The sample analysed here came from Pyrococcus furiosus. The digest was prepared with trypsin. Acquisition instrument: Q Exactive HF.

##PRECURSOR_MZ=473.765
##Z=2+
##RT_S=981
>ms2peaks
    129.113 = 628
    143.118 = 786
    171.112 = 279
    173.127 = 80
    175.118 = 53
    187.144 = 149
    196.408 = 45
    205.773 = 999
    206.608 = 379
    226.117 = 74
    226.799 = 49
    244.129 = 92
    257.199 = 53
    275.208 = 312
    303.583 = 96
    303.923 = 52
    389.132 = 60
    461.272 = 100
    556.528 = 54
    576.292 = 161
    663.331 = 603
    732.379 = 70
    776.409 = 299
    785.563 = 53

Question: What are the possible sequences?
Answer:
1. GLISDADKK (99%)

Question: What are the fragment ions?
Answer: a2+ = 143.12 | b2+ = 171.11 | internal-DK = 244.13 | y2-H2O+ = 257.20 | y2+ = 275.21 | internal-SDAD = 389.13 | y4+ = 461.27 | y5+ = 576.29 | y6+ = 663.33 | y7+ = 776.41

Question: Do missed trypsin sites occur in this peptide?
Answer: Count: 1. Location: after K8.

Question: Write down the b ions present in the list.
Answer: b2.